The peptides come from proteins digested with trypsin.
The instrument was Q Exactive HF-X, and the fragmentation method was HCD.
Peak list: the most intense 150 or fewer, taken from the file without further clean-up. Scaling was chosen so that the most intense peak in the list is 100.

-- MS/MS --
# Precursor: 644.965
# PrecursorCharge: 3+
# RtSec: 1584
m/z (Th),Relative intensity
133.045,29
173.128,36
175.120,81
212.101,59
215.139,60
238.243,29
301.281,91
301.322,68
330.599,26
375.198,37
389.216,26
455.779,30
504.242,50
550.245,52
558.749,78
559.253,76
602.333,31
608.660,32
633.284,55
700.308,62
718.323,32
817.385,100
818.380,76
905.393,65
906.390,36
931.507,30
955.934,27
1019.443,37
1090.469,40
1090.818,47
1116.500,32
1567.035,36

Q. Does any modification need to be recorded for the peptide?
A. Yes; carbamidomethylation on C4.

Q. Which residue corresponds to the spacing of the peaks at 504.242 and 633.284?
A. The gap comes to 129.042. The residue that fits is glutamate (E), residue mass 129.043.

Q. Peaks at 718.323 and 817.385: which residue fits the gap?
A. That is a gap of 99.062, so it matches valine (V) (residue mass 99.068).

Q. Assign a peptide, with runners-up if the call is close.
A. KDNC[Carbamidomethyl]VTVPNSGQEDVDR
Confidence: 99%
Could also be: nothing close

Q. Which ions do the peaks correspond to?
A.
133.045	immonium C(cam)
175.120	y_1
389.216	y_3
504.242	y_4
550.245	y_10-NH3^2+
558.749	y_10^2+
559.253	y_10^2+ M+1
633.284	y_5
700.308	b_6-H2O
718.323	b_6
817.385	b_7
905.393	y_8
906.390	y_8 M+1
1019.443	y_9
1116.500	y_10

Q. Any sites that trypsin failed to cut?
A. Missed sites: 1, after K1.